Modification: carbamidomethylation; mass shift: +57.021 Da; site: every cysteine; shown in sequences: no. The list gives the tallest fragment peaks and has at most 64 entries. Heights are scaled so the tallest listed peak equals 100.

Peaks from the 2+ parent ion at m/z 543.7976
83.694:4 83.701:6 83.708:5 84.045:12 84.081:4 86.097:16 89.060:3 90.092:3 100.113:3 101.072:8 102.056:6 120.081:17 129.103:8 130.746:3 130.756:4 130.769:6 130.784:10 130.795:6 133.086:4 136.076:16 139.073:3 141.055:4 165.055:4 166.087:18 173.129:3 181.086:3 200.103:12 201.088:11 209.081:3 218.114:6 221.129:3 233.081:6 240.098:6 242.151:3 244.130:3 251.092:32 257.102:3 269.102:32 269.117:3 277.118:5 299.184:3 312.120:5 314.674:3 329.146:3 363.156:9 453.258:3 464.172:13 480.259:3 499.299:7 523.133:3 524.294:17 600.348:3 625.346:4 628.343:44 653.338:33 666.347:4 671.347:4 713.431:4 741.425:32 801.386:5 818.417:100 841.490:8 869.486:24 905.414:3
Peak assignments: 84.045 is imm E-H2O | 86.097 is imm L/I | 101.072 is imm Q | 102.056 is imm E | 200.103 is y2-H2O | 201.088 is y2-NH3 | 218.114 is y2 | 314.674 is b5++ | 329.146 is y3-NH3 | 499.299 is b4 | 600.348 is a5 | 628.343 is b5 | 713.431 is a6 | 741.425 is b6 | 841.490 is a7 | 869.486 is b7
Interpretation: RLTQELQQA (0.99)
Calculated monoisotopic mass: 1085.5829 Da; Mass error: -2.1 ppm; Intensity explained: 31%; Cleavages seen: 4 of 8; Taxon: Homo sapiens; Observed mass: 1085.581 Da

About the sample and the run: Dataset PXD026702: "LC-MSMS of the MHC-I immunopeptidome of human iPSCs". In terms of species, the sample is from Homo sapiens. Sample details: strain: Fibro-iPSC; material: cells; treatment: interferon gamma; dose: 40 ng/mL; time: 72 hours; extract: MHC class I immunoprecipitation (W6/32). These peptides were analyzed without prior protease digestion. Instrument for these spectra: Q Exactive HF.